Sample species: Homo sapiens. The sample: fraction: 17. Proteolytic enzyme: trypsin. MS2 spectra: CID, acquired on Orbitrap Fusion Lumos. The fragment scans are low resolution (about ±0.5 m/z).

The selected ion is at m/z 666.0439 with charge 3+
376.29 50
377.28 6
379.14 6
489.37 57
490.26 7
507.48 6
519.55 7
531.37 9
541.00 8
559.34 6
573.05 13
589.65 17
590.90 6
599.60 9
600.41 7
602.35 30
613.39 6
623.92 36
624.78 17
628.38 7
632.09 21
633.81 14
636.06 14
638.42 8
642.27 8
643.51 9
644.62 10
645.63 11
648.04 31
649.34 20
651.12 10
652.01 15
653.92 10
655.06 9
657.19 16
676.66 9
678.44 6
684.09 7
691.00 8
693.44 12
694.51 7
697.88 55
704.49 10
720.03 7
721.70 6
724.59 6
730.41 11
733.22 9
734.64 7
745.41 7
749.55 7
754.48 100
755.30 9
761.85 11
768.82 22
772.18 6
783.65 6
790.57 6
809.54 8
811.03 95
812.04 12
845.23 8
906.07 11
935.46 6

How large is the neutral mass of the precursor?
The expression (m/z − 1.00728) × 3 evaluates to 1995.110 Da.

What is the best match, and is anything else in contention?
(tmt)-VMISSNAEDAFLIK(tmt)
How sure: 99%

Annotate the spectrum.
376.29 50 y1
377.28 6 y1 iso1
379.14 6 n/a
489.37 57 y2
490.26 7 y2 iso1
507.48 6 n/a
519.55 7 n/a
531.37 9 b8++
541.00 8 n/a
559.34 6 n/a
573.05 13 n/a
589.65 17 n/a
590.90 6 n/a
599.60 9 n/a
600.41 7 n/a
602.35 30 y3
613.39 6 n/a
623.92 36 n/a
624.78 17 n/a
628.38 7 n/a
632.09 21 n/a
633.81 14 n/a
636.06 14 n/a
638.42 8 n/a
642.27 8 n/a
643.51 9 n/a
644.62 10 n/a
645.63 11 n/a
648.04 31 n/a
649.34 20 n/a
651.12 10 n/a
652.01 15 n/a
653.92 10 n/a
655.06 9 n/a
657.19 16 n/a
676.66 9 n/a
678.44 6 n/a
684.09 7 n/a
691.00 8 n/a
693.44 12 n/a
694.51 7 n/a
697.88 55 b11++
704.49 10 n/a
720.03 7 n/a
721.70 6 n/a
724.59 6 n/a
730.41 11 n/a
733.22 9 n/a
734.64 7 n/a
745.41 7 n/a
749.55 7 y4
754.48 100 b12++
755.30 9 n/a
761.85 11 n/a
768.82 22 y12++
772.18 6 n/a
783.65 6 n/a
790.57 6 n/a
809.54 8 n/a
811.03 95 b13++
812.04 12 n/a
845.23 8 n/a
906.07 11 n/a
935.46 6 y6

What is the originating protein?
DNA-directed RNA polymerase III subunit RPC2 (POLR3B, Q9NW08), residues 869 to 882.

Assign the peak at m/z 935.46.
What appears at m/z 935.46 is y6, namely the last 6 residues (DAFLIK), charge 1+.

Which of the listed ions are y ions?
y1, y2, y3, y4, y6 and y12.